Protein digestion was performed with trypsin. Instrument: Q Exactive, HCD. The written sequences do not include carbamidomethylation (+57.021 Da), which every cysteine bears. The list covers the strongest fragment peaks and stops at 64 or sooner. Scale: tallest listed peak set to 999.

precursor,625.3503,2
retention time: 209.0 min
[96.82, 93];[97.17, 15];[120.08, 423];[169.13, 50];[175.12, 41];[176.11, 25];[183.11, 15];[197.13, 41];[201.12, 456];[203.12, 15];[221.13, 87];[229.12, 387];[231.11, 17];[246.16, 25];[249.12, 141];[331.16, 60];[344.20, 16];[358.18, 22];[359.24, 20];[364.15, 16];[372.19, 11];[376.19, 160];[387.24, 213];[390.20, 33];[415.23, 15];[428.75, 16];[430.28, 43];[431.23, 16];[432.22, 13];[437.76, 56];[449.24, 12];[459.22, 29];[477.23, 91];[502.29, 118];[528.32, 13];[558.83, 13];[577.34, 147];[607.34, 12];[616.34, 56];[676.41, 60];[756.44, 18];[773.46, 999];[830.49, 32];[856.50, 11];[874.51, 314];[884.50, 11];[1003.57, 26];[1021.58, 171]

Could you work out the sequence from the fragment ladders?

A precursor at m/z 625.3503 with charge 2+ means a neutral mass of 1248.686 Da.

The y-ion series, read from the C-terminus, with a start of 19.018 (water plus a proton):
y1 175.12: +156.10 = R
y2 246.16: +71.04 = A
y3 359.24: +113.08 = L/I
y4 430.28: +71.04 = A
y5 577.34: +147.06 = F
y6 676.41: +99.07 = V
y7 773.46: +97.05 = P
y8 874.51: +101.05 = T
y9 1021.58: +147.07 = F
How far from the last y ion to MH+? 228.11 = a gap that fits D + L/I, or E + V (order open)

b ions read from the N-terminal end; the starting point is a proton (1.007):
b2 229.12: +228.11 = a gap that fits D + L/I, or E + V, or M + P (order open)
b3 376.19: +147.07 = F
b4 477.23: +101.04 = T

What the steps support is {228.11}FTPVFALAR; they leave the rest open. Mass does not tell L from I, so L stands for either.

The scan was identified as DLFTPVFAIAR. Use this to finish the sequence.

The gap of 228.11 is DL, calculated 228.111.
Calculated mass 1248.687 Da; observed 1248.686 Da.

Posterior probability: 0.99
Peak identities: 120.08 (Imm-F), 169.13 (int. PV-28), 175.12 (y1), 197.13 (int. PV), 201.12 (a2), 221.13 (int. FT-28), 229.12 (b2), 231.11 (int. FT-18), 246.16 (y2), 249.12 (int. FT), 344.20 (int. PVF), 358.18 (b3-18), 359.24 (y3), 376.19 (b3), 387.24 (y7(2+)), 415.23 (int. PVFA), 428.75 (y8-18(2+)), 430.28 (y4), 437.76 (y8(2+)), 449.24 (a4), 459.22 (b4-18), 477.23 (b4), 502.29 (y9-18(2+)), 528.32 (int. PVFAI), 558.83 (y10-18(2+)), 577.34 (y5), 616.34 (precursor-18(2+)), 676.41 (y6), 756.44 (y7-17), 773.46 (y7), 856.50 (y8-18), 874.51 (y8), 1003.57 (y9-18), 1021.58 (y9)